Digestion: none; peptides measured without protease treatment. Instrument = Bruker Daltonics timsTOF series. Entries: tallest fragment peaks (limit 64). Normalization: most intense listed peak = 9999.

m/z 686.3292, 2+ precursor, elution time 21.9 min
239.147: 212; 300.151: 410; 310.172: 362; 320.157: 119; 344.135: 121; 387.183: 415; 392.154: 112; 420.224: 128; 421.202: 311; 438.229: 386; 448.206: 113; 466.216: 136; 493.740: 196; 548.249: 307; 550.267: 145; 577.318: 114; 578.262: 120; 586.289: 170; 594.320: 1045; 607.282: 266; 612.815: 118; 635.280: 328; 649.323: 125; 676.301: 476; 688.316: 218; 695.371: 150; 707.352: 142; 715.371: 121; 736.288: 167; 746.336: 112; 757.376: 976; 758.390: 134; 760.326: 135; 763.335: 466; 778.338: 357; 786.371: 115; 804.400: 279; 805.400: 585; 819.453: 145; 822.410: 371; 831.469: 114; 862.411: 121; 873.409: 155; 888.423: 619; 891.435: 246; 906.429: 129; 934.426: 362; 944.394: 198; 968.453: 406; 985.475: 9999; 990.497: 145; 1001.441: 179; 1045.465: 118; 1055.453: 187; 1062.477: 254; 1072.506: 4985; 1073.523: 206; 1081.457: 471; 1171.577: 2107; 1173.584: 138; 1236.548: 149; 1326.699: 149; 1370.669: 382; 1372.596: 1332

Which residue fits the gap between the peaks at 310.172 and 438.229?
The observed gap, 128.057, agrees with the residue mass of glutamine (Q), 128.059.

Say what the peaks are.
y_2 +KY 310.172
y_3 +Q 438.229
y_5 +GV 594.320
y_6 +Y 757.376
y_7 +M 888.423
y_8 +P 985.475
y_9 +S 1072.506
y_10 +V 1171.577
y_10^2 586.289
b_3 +AEV 300.151
b_4 +S 387.183
b_7 +PMY 778.338
b_9 +GV 934.426
b_10 +Q 1062.477
y_3-18 420.224
y_3-17 421.202
y_8-17 968.453
b_7-18 760.326
b_10-17 1045.465
a_9 906.429
int YGV 320.157
int PMY 392.154
int PMYGV 548.249
int PMYGVQ 676.301
y_6 isotope 758.390
y_9 isotope 1073.523

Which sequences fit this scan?
AEVSPMYGVQKY (0.99)

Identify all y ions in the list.
y2, y3, y5, y6, y7, y8, y9 and y10.